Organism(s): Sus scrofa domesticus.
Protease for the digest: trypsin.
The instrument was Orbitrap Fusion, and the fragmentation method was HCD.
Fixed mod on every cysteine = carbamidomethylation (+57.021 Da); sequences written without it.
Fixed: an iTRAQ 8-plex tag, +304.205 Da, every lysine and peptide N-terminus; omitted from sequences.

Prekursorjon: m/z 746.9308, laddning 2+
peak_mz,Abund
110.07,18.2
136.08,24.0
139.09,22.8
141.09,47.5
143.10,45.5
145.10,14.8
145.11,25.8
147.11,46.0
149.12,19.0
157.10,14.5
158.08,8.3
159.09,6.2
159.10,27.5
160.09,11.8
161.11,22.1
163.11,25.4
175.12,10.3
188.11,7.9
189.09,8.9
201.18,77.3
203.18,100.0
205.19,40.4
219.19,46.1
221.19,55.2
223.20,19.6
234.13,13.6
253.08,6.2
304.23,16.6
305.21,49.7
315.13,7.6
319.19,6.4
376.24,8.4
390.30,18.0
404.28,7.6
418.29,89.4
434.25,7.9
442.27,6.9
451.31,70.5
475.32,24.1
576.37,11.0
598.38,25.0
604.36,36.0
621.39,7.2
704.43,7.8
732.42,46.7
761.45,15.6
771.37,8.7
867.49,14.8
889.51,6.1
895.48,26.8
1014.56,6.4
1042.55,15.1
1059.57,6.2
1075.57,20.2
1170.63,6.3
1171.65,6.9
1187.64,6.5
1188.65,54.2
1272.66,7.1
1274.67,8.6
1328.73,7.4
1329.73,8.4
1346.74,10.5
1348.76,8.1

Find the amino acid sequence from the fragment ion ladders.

Precursor m/z 746.9308, charge 2+, neutral mass 1491.847 Da.

y series, read from the C-terminus, beginning at water plus a proton (19.018):
y1 451.31: +432.29 = K(+304.21)
y2 598.38: +147.07 = F
y3 761.45: +163.07 = Y
y4 889.51: +128.06 = Q
y? 1075.57: +186.06 = a gap that fits W, or A + D, or E + G (order open)
Gap between the last y ion and the whole peptide (MH+): 417.28 = L/I with the terminal +304.21

Here is the b series, read from the N-terminus and starting from a proton (1.007):
b1 418.29: +417.28 = L/I with the terminal +304.21
b2 475.32: +57.03 = G
b3 604.36: +129.04 = E
b4 732.42: +128.06 = Q
b5 895.48: +163.06 = Y
b6 1042.55: +147.07 = F
Subtract the last b ion from the whole peptide (MH+, less water): 432.29 = K(+304.21)

The peptide comes out as LGEQYFK, calculated mass 1491.855 Da. Note that the steps do not separate L from I.

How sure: 99%
Peak annotations:
451.31 y1 +K
598.38 y2 +F
761.45 y3 +Y
889.51 y4 +Q
1075.57 y6 +GE
418.29 b1 +L
475.32 b2 +G
604.36 b3 +E
732.42 b4 +Q
895.48 b5 +Y
1042.55 b6 +F
390.30 a1
576.37 a3
867.49 a5
315.13 int. GEQ
136.08 imm(Y)